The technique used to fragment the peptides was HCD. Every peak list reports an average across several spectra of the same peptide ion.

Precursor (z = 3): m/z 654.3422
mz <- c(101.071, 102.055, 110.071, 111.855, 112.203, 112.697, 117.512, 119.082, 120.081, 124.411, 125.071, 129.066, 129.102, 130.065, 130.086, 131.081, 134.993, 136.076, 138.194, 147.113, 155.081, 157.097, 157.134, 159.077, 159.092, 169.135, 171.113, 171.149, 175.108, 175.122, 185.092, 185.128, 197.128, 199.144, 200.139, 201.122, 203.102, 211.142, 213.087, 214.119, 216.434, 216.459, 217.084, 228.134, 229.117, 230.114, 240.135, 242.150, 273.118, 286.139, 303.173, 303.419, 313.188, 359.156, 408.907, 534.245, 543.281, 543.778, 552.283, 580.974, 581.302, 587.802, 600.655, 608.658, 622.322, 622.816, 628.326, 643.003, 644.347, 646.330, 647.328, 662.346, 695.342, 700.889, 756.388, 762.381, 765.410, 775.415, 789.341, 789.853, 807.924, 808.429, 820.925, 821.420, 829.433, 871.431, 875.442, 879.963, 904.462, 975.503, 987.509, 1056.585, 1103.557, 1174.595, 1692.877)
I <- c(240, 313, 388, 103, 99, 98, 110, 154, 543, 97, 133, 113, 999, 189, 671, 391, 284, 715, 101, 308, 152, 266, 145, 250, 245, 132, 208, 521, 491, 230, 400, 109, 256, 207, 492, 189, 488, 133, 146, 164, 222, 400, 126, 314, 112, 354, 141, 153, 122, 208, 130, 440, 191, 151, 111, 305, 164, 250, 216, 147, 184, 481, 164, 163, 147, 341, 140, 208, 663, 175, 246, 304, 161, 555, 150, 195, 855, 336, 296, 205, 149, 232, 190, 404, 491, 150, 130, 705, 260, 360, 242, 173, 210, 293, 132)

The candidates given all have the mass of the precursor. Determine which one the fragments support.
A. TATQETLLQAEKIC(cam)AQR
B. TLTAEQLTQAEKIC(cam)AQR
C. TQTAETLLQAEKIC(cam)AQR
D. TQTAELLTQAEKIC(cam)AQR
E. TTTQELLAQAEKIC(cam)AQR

The answer is E, TTTQELLAQAEKIC(cam)AQR.

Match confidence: high, 99%
Peak annotations: imm. Q (101.07) | imm. E (102.06) | a2 (175.11) | y1 (175.12) | b2-H2O (185.09) | b2 (203.10) | b3-H2O (286.14) | y2 (303.17) | int(LAQ) (313.19) | int(TQE) (359.16) | y4 (534.25) | y9-H2O++ (543.28) | y9-NH3++ (543.78) | y9++ (552.28) | y10++ (587.80) | y11++ (644.35) | y5 (647.33) | y12++ (700.89) | y13-H2O++ (756.39) | y13++ (765.41) | y6 (775.42) | b15-H2O++ (820.93) | b15-NH3++ (821.42) | y14++ (829.43) | y15-NH3++ (871.43) | y15++ (879.96) | y7 (904.46) | y8 (975.50) | y9 (1103.56) | y10 (1174.60)